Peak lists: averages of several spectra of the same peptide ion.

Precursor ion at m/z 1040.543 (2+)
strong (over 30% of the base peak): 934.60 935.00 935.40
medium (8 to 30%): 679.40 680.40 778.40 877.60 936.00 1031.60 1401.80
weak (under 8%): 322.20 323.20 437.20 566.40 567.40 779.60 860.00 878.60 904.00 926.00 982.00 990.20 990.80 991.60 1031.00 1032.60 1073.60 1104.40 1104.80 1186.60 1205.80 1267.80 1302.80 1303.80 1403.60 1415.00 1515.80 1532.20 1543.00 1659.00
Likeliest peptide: LVPLDQM[Oxidation]YNLVVLEDFR (confident)
Modified residues: oxidation on M7; Formula: C95H150N22O28S; Theoretical neutral mass: 2079.0711 Da; Cleavages seen: 11 of 16
Annotation:
ion	m/z
y2	322.20
y3	437.20
y4	566.40
y5	679.40
y6	778.40
y6 13C	779.60
y7	877.60
y7 13C	878.60
y15++	934.60
y8	990.80
parent-H2O++	1031.60
b9-NH3	1073.60
y9	1104.80
b10-NH3	1186.60
y10	1267.80
b11	1302.80
b12	1401.80
y12	1543.00

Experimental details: Taxonomy: Danio rerio. Fragmentation mode: CID. MS2 resolution: low (0.5 m/z tolerance).